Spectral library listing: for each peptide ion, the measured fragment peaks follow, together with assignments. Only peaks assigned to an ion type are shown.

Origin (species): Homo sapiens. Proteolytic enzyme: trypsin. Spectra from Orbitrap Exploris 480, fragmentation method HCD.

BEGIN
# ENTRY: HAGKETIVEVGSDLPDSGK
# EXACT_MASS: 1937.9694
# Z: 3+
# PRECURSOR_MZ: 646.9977
m/z | relative abundance | assignment
129.102 | 1000 | y1-H2O
130.087 | 175 | y1-NH3
147.113 | 229 | y1
201.123 | 247 | VE-CO internal
209.104 | 285 | b2
229.117 | 203 | VE internal
291.166 | 271 | y3
360.197 | 160 | b7-H2O++
483.257 | 147 | b9++
503.246 | 926 | y5
616.333 | 278 | y6
731.364 | 123 | y7
737.400 | 137 | b7
818.389 | 227 | y8
836.467 | 119 | b8
875.410 | 776 | y9
965.514 | 141 | b9
974.476 | 352 | y10
1103.528 | 172 | y11
1202.579 | 101 | y12
END
Probability: 0.99

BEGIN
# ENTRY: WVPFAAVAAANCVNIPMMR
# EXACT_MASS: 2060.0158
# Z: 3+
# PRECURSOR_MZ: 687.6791
m/z | relative abundance | assignment
120.081 | 226 | imm F
159.092 | 174 | imm W
175.119 | 644 | y1
258.160 | 763 | a2
267.629 | 113 | y4++
286.157 | 192 | b2
316.165 | 345 | PFA internal
387.203 | 361 | PFAA internal
486.271 | 243 | PFAAV internal
517.228 | 145 | y4-NH3
534.252 | 1000 | y4
557.307 | 196 | PFAAVA internal
647.336 | 179 | y5
761.378 | 675 | y6
860.453 | 206 | y7
963.454 | 206 | y8
1077.501 | 306 | y9
1148.538 | 200 | y10
1219.570 | 150 | y11
1290.594 | 184 | y12
END
Probability: 0.99